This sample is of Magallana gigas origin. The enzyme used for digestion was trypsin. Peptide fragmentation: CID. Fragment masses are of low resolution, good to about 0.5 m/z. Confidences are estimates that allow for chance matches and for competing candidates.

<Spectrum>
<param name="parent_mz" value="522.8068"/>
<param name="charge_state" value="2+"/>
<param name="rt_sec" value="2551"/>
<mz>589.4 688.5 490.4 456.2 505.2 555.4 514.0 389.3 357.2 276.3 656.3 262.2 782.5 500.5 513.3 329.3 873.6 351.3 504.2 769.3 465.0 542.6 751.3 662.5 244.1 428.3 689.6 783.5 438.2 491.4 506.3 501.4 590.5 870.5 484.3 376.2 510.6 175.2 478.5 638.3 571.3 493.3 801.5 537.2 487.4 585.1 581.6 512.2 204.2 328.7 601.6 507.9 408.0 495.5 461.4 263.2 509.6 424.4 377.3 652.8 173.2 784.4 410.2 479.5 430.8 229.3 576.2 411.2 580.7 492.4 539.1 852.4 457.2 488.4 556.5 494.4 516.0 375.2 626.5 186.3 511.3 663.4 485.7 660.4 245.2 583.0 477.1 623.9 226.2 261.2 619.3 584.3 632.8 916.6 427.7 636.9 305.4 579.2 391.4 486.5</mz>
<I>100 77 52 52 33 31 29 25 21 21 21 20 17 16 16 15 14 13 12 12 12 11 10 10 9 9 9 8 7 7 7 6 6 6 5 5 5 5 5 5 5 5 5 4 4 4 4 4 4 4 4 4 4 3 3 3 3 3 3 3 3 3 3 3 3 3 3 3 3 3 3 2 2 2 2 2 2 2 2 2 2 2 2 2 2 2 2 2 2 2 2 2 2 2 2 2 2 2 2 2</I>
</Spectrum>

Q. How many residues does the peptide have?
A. Residue count: 10.

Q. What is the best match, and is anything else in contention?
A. AGDIVVTITR
ID confidence: very strong, 99%

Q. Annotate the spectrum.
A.
mz,ion
175.2,y1+
226.2,b3-H2O+
244.1,b3+
276.3,y2+
329.3,a4+
357.2,b4+
389.3,y3+
428.3,a5+
456.2,b5+
457.2,b5+ iso1
490.4,y4+
491.4,y4+ iso1
514.0,p-H2O++
555.4,b6+
556.5,b6+ iso1
589.4,y5+
590.5,y5+ iso1
656.3,b7+
688.5,y6+
689.6,y6+ iso1
801.5,y7+
870.5,b9+
916.6,y8+

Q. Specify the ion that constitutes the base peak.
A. m/z 589.4 corresponds to y5+, i.e. the last 5 residues (VTITR), charge 1+.

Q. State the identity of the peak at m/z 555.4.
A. m/z 555.4 is b6+: the first 6 residues (AGDIVV), charge 1+.